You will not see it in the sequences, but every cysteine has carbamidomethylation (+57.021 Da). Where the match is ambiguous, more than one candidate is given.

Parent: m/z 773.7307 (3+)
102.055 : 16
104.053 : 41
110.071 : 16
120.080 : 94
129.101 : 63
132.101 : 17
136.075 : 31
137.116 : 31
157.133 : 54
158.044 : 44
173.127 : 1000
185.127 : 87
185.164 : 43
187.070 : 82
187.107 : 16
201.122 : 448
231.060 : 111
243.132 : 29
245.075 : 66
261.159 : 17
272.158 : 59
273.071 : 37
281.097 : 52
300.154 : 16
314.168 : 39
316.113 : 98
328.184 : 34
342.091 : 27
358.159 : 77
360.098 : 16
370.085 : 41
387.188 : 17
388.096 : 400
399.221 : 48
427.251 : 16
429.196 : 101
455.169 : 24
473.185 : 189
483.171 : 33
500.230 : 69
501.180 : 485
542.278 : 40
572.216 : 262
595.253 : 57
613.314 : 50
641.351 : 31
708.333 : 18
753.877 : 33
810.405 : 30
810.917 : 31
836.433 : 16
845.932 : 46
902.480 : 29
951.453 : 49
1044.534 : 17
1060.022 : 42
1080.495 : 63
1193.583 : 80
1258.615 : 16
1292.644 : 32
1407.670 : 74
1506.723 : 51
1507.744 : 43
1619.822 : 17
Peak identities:
173.127,a(2)
201.122,b(2)
429.196,internal-LADE
316.113,internal-ADE
185.127,internal-LA
187.070,internal-AD
1193.583,y(10)
358.159,internal-DEL
1407.670,y(12)
245.075,internal-DE
1080.495,y(9)
272.158,b(3)
595.253,y(5)
157.133,internal-LA-CO
281.097,y(2)
1506.723,y(13)
951.453,y(8)
399.221,internal-ALVD
845.932,y(15) 2+
1060.022,y(19) 2+
104.053,imm. M
314.168,internal-ELA
328.184,internal-LVD
753.877,y(13) 2+
1292.644,y(11)
810.405,y(14) 2+
902.480,y(16) 2+
243.132,internal-EL
708.333,y(6)
1619.822,y(14)
387.188,b(4)
427.251,internal-ELAL
102.055,imm. E
300.154,internal-LAD
836.433,y(7)
Peptide matches:
1) SLADELALVDVLEDKLKGEMM (confident, 99%)
Mods: none
Molecular formula: C100H171N23O35S2
Calculated monoisotopic mass: 2318.1749 Da
Mass error: -2.0 ppm
Matched intensity: 57%
Organism: Homo sapiens
Measured neutral mass: 2318.170 Da

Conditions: The sample originates from Homo sapiens. Ions fragmented via HCD.